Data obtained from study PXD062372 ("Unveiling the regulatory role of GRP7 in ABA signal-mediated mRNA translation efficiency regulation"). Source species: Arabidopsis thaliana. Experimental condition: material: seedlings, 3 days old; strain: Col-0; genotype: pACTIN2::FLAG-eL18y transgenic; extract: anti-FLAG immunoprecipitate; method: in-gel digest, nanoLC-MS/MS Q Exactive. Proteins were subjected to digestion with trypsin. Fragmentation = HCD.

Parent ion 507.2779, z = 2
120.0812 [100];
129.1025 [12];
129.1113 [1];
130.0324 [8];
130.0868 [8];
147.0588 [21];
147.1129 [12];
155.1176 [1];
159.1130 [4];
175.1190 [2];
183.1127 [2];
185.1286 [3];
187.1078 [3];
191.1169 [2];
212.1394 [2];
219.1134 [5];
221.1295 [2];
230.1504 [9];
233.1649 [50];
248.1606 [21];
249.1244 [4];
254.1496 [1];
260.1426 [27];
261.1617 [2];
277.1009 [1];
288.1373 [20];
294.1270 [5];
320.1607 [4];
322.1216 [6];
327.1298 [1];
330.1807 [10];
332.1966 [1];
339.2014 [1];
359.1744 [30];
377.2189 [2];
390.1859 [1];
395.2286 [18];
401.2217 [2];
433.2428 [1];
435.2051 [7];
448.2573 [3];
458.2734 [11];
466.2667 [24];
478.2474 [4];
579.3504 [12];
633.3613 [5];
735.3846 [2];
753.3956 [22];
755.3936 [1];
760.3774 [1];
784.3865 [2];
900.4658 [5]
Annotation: y1 (147.1129), y2 (248.1606), y3 (395.2286), y4 (466.2667), y5 (579.3504), y6 (753.3956), y7 (900.4658), b2 (261.1617), b3 (435.2051), y1-H2O (129.1025), y1-NH3 (130.0868), y2-H2O (230.1504), y3-H2O (377.2189), y4-H2O (448.2573), y6-H2O (735.3846), a2 (233.1649), internal-IA (185.1286), internal-AF-CO (191.1169), internal-AF (219.1134), internal-FT-CO (221.1295), internal-FT (249.1244), internal-C(+71.04)I-CO (260.1426), internal-C(+71.04)I (288.1373), internal-FC(+71.04)-CO (294.1270), internal-AFT (320.1607), internal-FC(+71.04) (322.1216), internal-IAF (332.1966), internal-C(+71.04)IA (359.1744), internal-IAFT (433.2428), F immonium (120.0812)
Match: LFC(+71.04)IAFTK (confidence 0.90)
Modified residues: propionamide on C3 | Formula: C49H76N10O11S | Explained intensity: 83% | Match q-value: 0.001 | Protein: Small ribosomal subunit protein eS1z (RPS3AA, Q9CAV0) | Protein positions: 137-144 | Observed mass: 1012.541 Da | Order taken from the database: none